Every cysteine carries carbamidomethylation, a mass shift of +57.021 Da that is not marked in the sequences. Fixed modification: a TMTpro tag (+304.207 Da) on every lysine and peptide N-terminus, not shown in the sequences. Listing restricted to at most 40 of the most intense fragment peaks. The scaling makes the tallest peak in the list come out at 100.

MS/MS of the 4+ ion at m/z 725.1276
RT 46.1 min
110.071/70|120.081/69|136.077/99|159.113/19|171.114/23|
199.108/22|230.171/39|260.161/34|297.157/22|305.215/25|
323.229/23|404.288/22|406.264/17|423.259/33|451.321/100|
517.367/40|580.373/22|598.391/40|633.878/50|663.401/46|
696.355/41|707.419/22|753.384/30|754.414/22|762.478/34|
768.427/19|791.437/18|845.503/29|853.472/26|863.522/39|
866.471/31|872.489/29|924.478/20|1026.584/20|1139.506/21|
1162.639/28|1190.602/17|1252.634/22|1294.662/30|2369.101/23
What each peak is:
y1 451.321
Imm-Y 136.077
b4 663.401
b6 863.522
b5 762.478
b6-H2O 845.503
y5 853.472
tag ion 305.215
y2 580.373
b7 1026.584
b1 406.264
Candidate: TLGSVTYMSQVTIQCAGSEEK, 90%
Mods: only the fixed ones; Formula: C111[13C]14H207N27[15N]4O42S2; Calculated monoisotopic mass: 2896.4807 Da; Error: +0.2 ppm; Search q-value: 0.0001; Source protein: Rho guanine nucleotide exchange factor 7 (Arhgef7, Q9ES28); Residues: 455-475; Taxon: Mus musculus; Neutral mass: 2896.481 Da; Order taken from the database: L2-S4, M8-A16, G17-E19

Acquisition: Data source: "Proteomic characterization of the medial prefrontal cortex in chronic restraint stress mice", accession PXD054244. Material from Mus musculus was analysed. Conditions of this sample: material: medial prefrontal cortex. Digestion protease: trypsin. Instrument: Orbitrap Fusion Lumos.